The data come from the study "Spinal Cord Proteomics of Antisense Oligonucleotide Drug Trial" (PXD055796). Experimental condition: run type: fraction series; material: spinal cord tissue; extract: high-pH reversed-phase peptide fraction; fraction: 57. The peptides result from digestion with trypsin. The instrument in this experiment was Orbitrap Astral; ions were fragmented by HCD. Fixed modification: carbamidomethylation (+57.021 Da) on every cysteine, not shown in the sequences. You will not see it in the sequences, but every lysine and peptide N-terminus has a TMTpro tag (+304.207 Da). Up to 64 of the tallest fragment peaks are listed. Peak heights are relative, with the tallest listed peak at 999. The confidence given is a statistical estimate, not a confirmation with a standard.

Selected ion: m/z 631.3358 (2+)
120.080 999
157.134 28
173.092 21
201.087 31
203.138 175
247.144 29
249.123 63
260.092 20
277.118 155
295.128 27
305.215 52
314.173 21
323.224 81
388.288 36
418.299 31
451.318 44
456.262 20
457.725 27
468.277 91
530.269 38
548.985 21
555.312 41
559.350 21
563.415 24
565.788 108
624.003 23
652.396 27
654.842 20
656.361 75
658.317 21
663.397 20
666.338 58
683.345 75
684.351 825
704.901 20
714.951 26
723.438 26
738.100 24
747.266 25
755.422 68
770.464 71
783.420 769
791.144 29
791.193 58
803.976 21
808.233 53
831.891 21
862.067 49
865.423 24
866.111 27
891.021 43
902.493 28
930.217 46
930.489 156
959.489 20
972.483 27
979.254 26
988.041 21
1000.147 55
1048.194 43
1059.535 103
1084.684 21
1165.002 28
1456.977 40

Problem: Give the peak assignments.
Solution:
203.138  y2
468.277  b1
555.312  b2
684.351  b3
783.420  b4
930.489  b5
1059.535  b6
314.173  y3-H2O
666.338  b3-H2O
656.361  a3
755.422  a4
902.493  a5
173.092  internal-EA-CO
201.087  internal-EA
247.144  internal-VF
249.123  internal-FE-CO
277.118  internal-FE
120.080  imm F
305.215  intact tag

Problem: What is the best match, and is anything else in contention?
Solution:
  YSEVFEAI (0.99)